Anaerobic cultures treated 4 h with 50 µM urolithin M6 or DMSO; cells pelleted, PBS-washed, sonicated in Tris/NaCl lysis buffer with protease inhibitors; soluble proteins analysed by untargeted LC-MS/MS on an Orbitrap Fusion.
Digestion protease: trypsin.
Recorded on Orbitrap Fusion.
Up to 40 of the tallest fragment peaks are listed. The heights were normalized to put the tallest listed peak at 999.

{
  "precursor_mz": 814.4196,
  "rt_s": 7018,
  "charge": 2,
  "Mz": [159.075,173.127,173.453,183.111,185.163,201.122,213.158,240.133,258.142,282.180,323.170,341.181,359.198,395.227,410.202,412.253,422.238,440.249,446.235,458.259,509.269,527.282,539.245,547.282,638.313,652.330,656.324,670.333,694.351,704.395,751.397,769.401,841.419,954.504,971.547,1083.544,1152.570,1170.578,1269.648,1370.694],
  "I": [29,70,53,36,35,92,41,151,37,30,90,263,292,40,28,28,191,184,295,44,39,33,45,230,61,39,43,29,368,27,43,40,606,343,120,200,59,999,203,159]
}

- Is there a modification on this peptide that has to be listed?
  No, there is none to report.

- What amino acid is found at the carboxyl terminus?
  Arginine, symbol R.

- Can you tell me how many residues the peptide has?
  The peptide is 15 residues long.

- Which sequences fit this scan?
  {"GTVTVSEIFFTSPSR": "99%"}

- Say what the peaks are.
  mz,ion
446.235,y4
547.282,y5
694.351,y6
841.419,y7
954.504,y8
1083.544,y9
1170.578,y10
1370.694,y12
159.075,b2
258.142,b3
458.259,b5
1152.570,y10-18
240.133,b3-18
341.181,b4-18
440.249,b5-18
527.282,b6-18
656.324,b7-18
769.401,b8-18
173.127,int TV-28
183.111,int TV-18
201.122,int TV